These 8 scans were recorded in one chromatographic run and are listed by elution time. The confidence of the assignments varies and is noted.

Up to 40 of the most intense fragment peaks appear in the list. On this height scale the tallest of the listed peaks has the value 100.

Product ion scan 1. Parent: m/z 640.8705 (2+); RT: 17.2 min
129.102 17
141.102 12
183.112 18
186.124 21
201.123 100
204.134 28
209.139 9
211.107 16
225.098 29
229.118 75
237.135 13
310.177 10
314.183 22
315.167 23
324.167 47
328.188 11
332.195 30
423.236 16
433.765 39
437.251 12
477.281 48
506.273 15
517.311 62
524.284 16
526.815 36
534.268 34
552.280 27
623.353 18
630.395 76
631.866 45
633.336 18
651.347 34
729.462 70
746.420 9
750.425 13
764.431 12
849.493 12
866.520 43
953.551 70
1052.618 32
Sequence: EVVSHVIK[Carbamidomethyl]QGK
Certainty: fairly high
Monoisotopic mass: 1279.7248 Da
Mass error: +1.3 ppm
Intensity explained: 95%
Bond coverage: 8 of 10
Observed mass: 1279.726 Da
What each peak is: y1-18 129.102, y2-18 186.124, a2 201.123, y2 204.134, internal HV-28 209.139, b2-18 211.107, internal SH 225.098, b2 229.118, internal HV 237.135, b3-18 310.177, y3-18 314.183, y3-17 315.167, internal VSH 324.167, b3 328.188, y3 332.195, internal VVSH 423.236, y7^2 433.765, internal SHVI 437.251, y8^2 477.281, y4 517.311, a5 524.284, y9^2 526.815, b5-18 534.268, b5 552.280, a6 623.353, y5 630.395, precursor-18^2 631.866, b6-18 633.336, b6 651.347, y6 729.462, b7-18 746.420, b7 764.431, y7-17 849.493, y7 866.520, y8 953.551, y9 1052.618

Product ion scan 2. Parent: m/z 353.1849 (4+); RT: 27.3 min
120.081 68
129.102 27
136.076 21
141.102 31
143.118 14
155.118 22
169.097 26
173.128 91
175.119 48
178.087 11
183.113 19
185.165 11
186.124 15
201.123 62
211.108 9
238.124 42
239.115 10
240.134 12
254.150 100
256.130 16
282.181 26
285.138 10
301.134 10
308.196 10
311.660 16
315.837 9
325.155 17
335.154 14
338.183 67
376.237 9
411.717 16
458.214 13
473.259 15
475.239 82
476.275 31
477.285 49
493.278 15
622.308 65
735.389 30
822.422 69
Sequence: TVDSK[Carbamidomethyl]SLFHYR
Certainty: low
Alternatives: [Carbamidomethyl]-TVDSKSLFHYR (very low)
The peaks do not settle the modification site.
Observed mass: 1408.710 Da
What each peak is (best match): imm(F) 120.081, imm(Y) 136.076, a2 173.128, y1 175.119, b2-18 183.113, b2 201.123, y3^2 238.124, y4^2 311.660, y2 338.183, y6^2 411.717, y3-17 458.214, y3 475.239, y4 622.308, y5 735.389, y6 822.422

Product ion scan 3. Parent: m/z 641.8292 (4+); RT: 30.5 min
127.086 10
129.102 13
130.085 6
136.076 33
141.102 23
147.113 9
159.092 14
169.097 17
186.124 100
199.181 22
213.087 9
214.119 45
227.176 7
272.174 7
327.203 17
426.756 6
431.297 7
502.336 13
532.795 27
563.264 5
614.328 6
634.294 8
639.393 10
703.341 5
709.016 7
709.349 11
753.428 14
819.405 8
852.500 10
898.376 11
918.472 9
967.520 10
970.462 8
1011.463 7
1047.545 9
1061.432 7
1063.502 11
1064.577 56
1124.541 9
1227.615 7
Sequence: NVIIWGNHSSTQYPDVNHAK[Carbamidomethyl]VK
Certainty: medium
Observed mass: 2563.288 Da
What each peak is: y1-18 129.102, y1-17 130.085, imm(Y) 136.076, y1 147.113, imm(W) 159.092, a2 186.124, internal II-28 199.181, internal PD 213.087, b2 214.119, internal II 227.176, b3 327.203, y7^2 426.756, y3 431.297, y4 502.336, y9^2 532.795, y10^2 614.328, internal PDVNHA 634.294, y5 639.393, y18^3 709.016, y18^3+i 709.349, y6 753.428, y7 852.500, y8 967.520, y9-17 1047.545, y9 1064.577

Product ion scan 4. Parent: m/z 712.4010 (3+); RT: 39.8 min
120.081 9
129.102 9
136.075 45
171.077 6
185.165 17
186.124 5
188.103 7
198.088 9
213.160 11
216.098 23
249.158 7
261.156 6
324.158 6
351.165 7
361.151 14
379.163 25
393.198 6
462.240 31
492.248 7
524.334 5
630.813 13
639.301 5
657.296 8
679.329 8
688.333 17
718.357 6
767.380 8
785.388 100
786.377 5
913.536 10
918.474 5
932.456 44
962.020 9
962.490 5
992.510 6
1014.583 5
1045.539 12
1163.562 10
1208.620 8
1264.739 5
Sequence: IVMEAAAK[Carbamidomethyl]HLTPVTLELGGK
Certainty: very low
Observed mass: 2134.181 Da
What each peak is: y1-18 129.102, a2 185.165, y2-18 186.124, b2 213.160, y3 261.156, y9 913.536, y18^2 962.020, y10 1014.583

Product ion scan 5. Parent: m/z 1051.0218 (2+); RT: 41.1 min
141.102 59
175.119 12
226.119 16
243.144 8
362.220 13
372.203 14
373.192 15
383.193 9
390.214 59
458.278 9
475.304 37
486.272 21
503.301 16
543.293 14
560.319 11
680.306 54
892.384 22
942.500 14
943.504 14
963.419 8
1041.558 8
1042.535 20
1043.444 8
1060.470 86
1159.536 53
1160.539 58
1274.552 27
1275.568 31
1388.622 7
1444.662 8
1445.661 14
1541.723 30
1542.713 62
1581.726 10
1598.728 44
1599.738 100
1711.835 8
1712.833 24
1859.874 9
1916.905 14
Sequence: K[Carbamidomethyl]GFIGPGIDVPAPDMSTGER
Certainty: very low
Alternatives: [Carbamidomethyl]-KGFIGPGIDVPAPDMSTGER (very low)
The peaks do not settle the modification site.
Observed mass: 2100.029 Da
What each peak is (best match): y1 175.119, b2-17 226.119, b2 243.144, a3 362.220, b3-18 372.203, b3-17 373.192, internal PGID 383.193, b3 390.214, a4 475.304, b4-17 486.272, b4 503.301, b5-17 543.293, b5 560.319, y6 680.306, y8 892.384, b9 942.500, b9+i 943.504, y9 963.419, b10 1041.558, y10-17 1043.444, y10 1060.470, y11 1159.536, y11+i 1160.539, y12 1274.552, y14 1444.662, y15 1541.723, y16-17 1581.726, y16 1598.728, y17 1711.835

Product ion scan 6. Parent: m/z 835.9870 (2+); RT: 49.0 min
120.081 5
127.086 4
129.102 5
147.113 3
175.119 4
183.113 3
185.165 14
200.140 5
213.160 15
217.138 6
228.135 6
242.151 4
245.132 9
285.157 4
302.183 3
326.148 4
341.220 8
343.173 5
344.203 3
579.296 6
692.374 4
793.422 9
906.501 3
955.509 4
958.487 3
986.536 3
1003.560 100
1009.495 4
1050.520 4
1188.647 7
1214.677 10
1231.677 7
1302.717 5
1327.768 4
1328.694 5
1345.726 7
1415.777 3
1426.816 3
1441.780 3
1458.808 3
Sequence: LVINGK[Carbamyl]PITIFQER
Certainty: fairly high
Monoisotopic mass: 1669.9515 Da
Mass error: +4.7 ppm
Intensity explained: 68%
Bond coverage: 9 of 13
Observed mass: 1669.959 Da
What each peak is: imm(F) 120.081, y1 175.119, a2 185.165, internal IN-28 200.140, b2 213.160, internal IN 228.135, internal ING 285.157, internal NGK[Carbamyl] 343.173, y4 579.296, y5 692.374, y6 793.422, y7 906.501, y8-17 986.536, y8 1003.560, y10 1231.677, y11-17 1328.694, y11 1345.726, y12-17 1441.780, y12 1458.808

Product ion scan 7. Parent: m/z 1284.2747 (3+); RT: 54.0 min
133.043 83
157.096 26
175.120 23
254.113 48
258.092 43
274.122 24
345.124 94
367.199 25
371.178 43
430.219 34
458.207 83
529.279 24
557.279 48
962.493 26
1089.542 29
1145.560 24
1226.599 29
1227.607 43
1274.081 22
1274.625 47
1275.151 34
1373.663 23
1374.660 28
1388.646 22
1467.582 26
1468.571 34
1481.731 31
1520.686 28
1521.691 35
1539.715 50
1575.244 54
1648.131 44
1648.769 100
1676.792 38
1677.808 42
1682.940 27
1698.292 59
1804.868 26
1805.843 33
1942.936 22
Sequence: SPC[Carbamidomethyl]IVFADADLDSAVEFAHQGVFFHQGQIC[Carbamidomethyl]VAASR via the M+1 peak
Certainty: very low
Alternatives: SPC[Carbamidomethyl]IVFADADLDSAVEFAHQ[Deamidated]GVFFHQGQIC[Carbamidomethyl]VAASR (very low); SPC[Carbamidomethyl]IVFADADLDSAVEFAHQGVFFHQGQ[Deamidated]IC[Carbamidomethyl]VAASR (very low); SPC[Carbamidomethyl]IVFADADLDSAVEFAHQGVFFHQ[Deamidated]GQIC[Carbamidomethyl]VAASR (very low)
A deamidated peptide is hard to tell from a heavier isotope of the unmodified one.
Observed mass: 3849.802 Da (M+1 peak)
What each peak is (best match): imm(C(cam)) 133.043, a2 157.096, y1 175.120, b3 345.124, b4 458.207, a5 529.279, b5 557.279, y10 1089.542, y11 1226.599, y11+i 1227.607, y12 1373.663, y12+i 1374.660, y16 1804.868

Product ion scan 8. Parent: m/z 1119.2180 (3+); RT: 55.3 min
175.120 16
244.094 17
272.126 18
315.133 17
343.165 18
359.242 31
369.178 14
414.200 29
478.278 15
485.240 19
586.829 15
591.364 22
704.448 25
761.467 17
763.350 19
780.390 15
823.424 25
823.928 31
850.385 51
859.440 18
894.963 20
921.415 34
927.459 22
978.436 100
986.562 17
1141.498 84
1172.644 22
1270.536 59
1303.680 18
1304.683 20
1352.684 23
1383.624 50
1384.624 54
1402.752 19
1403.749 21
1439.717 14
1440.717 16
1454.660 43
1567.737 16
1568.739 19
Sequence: VLGAHILGPGAGEMVN[Deamidated]EAALALEYGASC[Carbamidomethyl]EDIAR
Certainty: low
Alternatives: VLGAHILGPGAGEMVNEAALALEYGASC[Carbamidomethyl]EDIAR via the M+1 peak (very low)
A deamidated peptide is hard to tell from a heavier isotope of the unmodified one.
Observed mass: 3354.632 Da
What each peak is (best match): y1 175.120, internal EAA 272.126, internal GAGE 315.133, y3 359.242, b5 478.278, b13^2 586.829, b6 591.364, b7 704.448, b8 761.467, y6 763.350, b17^2 823.928, y7 850.385, b18^2 859.440, b19^2 894.963, y8 921.415, y9 978.436, y10 1141.498, b13 1172.644, y11 1270.536, b14 1303.680, b14+i 1304.683, y12 1383.624, y12+i 1384.624, b15 1402.752, b15+i 1403.749, y13 1454.660, y14 1567.737, y14+i 1568.739

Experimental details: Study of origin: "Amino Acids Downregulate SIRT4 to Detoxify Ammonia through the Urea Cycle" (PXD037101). The sample originates from Mus musculus. The study asks how amino acids regulate ammonia removal and shows that SIRT4 removes lysine carbamylation from ornithine transcarbamylase (OTC K307) to inactivate it. These two runs are carbamyl-lysine-enriched peptide analyses of mouse liver, used to screen for carbamylated proteins. Proteins were proteolysed with trypsin. Spectra were recorded on Orbitrap Fusion Lumos using HCD fragmentation.